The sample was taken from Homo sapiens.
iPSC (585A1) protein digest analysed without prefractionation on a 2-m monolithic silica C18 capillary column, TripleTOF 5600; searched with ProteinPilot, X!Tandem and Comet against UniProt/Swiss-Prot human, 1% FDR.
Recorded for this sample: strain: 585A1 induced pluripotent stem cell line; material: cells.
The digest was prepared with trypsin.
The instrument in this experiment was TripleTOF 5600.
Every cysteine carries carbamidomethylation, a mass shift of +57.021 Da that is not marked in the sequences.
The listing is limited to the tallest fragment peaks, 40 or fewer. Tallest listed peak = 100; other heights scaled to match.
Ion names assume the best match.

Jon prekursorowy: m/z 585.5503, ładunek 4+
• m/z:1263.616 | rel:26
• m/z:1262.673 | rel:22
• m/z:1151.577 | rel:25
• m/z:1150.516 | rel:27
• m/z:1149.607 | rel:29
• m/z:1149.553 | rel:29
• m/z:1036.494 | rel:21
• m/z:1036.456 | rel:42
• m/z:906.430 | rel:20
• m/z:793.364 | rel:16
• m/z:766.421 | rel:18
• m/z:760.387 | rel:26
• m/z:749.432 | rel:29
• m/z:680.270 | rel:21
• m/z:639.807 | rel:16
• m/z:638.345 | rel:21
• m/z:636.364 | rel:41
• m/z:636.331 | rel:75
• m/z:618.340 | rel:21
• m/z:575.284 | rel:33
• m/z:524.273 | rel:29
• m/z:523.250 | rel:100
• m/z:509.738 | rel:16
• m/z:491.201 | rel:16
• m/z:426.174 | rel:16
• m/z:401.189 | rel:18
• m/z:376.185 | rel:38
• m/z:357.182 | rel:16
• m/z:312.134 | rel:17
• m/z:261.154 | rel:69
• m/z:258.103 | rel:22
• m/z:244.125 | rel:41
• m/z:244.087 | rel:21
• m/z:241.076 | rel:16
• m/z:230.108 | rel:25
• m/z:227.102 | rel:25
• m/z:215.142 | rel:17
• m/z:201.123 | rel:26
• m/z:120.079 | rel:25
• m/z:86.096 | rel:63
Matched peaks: y2 at 261.154; y3 at 376.185; y4 at 523.250; y5 at 636.331; y6 at 749.432; b3 at 357.182; b9 at 1036.456; b10 at 1149.553; b10 2+ at 575.284; b13 2+ at 760.387; y2-NH3 at 244.125; b9-H2O 2+ at 509.738; a2 at 201.123; imm L/I at 86.096; imm F at 120.079
Proposed peptide: IDQLEGDHQLIQEALIFDNK
Conf.: good, 90%
Modified residues: none
Molecular formula: C103H163N27O35
Calculated monoisotopic mass: 2338.1805 Da
Cleavages seen: 9 of 19
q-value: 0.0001
From protein: Alpha-actinin-1 (ACTN1, P12814)
Species: Homo sapiens
Neutral mass: 2338.172 Da